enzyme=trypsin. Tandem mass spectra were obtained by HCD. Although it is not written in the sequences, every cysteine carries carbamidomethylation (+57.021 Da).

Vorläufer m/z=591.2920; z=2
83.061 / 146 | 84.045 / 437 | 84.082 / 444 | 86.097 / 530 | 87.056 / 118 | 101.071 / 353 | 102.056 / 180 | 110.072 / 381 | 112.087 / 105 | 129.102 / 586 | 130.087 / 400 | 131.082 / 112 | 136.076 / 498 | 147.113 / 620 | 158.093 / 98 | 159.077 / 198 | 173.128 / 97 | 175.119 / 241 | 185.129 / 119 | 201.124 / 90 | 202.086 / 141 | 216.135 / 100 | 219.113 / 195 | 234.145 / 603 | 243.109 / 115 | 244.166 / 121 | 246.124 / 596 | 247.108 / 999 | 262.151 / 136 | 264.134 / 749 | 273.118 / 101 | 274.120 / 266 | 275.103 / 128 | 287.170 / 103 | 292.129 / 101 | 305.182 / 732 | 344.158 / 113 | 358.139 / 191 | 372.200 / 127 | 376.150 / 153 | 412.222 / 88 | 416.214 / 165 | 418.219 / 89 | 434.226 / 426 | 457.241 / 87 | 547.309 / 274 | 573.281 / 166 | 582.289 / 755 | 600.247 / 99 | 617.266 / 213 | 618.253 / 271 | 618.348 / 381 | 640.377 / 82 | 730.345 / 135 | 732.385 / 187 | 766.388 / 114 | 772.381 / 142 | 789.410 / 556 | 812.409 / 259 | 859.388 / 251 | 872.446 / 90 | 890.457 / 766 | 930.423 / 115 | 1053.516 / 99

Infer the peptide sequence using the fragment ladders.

Precursor neutral mass is 1180.569 Da (m/z 591.2920, charge state 2+).

y series, C-terminal end first, starting from the mass of water plus a proton (19.018):
y1 147.113: +128.095 = K
y2 234.145: +87.032 = S
y3 305.182: +71.037 = A
y4 434.226: +129.044 = E
y5 547.309: +113.083 = L/I
y6 618.348: +71.039 = A
y7 732.385: +114.037 = N
y8 789.410: +57.025 = G
y9 890.457: +101.047 = T
y10 1053.516: +163.059 = Y
Going from the last y ion to the whole peptide (MH+): 128.06 = Q

Spectrum assigned to QYTGNALEASK (calc. 1180.572 Da). These steps cannot tell L from I.

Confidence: 0.99
Fragment matches: 890.457 [y9] | 582.289 [prec-H2O++] | 264.134 [a2] | 305.182 [y3] | 147.113 [y1] | 234.145 [y2] | 129.102 [y1-H2O] | 789.410 [y8] | 86.097 [immonium L/I] | 136.076 [immonium Y] | 84.082 [immonium K-NH3] | 84.045 [immonium E-H2O] | 434.226 [y4] | 130.087 [y1-NH3] | 618.348 [y6] | 101.071 [a1] | 547.309 [y5] | 618.253 [b6-NH3] | 274.120 [b2-H2O] | 859.388 [b8-H2O] | 617.266 [b6-H2O] | 159.077 [internal TG] | 732.385 [y7] | 102.056 [immonium E] | 416.214 [y4-H2O] | 376.150 [b3-NH3] | 772.381 [y8-NH3] | 275.103 [b2-NH3] | 185.129 [internal AL] | 87.056 [immonium N] | 930.423 [b9-H2O] | 243.109 [internal GNA] | 344.158 [internal TGNA] | 131.082 [internal TG-CO] | 287.170 [y3-H2O] | 273.118 [internal TGN] | 292.129 [b2] | 216.135 [y2-H2O] | 1053.516 [y10] | 872.446 [y9-H2O]